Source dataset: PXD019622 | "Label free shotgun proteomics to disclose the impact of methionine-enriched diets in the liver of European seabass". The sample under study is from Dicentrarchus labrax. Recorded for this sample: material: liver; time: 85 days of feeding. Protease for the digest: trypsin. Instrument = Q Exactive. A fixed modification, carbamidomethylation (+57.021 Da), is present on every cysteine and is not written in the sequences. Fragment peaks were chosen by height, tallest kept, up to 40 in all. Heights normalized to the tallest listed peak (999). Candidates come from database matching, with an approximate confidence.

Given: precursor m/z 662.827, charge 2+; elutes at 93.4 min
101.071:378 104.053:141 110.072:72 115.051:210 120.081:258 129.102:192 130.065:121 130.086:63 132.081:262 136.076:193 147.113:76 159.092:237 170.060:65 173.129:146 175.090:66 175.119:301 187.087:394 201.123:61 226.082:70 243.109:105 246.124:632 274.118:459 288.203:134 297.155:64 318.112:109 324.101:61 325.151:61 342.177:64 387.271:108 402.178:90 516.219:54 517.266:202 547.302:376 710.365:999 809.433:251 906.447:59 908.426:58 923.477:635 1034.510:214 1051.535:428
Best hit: SWQNVYCVLR, confident
PTMs: only the fixed ones
Calculated mass: 1323.6394 Da
Explained intensity: 68%
Bonds covered: 8 of 9
Protein: Spectrin beta chain (sptbn2, A0A8C4DBY1)
Species: Dicentrarchus labrax
Peak labels:
101.071 378 imm Q
104.053 141 none
110.072 72 none
115.051 210 none
120.081 258 none
129.102 192 none
130.065 121 none
130.086 63 none
132.081 262 none
136.076 193 imm Y
147.113 76 none
159.092 237 imm W
170.060 65 none
173.129 146 none
175.090 66 none
175.119 301 y1
187.087 394 none
201.123 61 none
226.082 70 none
243.109 105 internal QN
246.124 632 a2
274.118 459 b2
288.203 134 y2
297.155 64 none
318.112 109 none
324.101 61 internal YC
325.151 61 none
342.177 64 internal QNV
387.271 108 y3
402.178 90 b3
516.219 54 b4
517.266 202 none
547.302 376 y4
710.365 999 y5
809.433 251 y6
906.447 59 y7-NH3
908.426 58 none
923.477 635 y7
1034.510 214 y8-NH3
1051.535 428 y8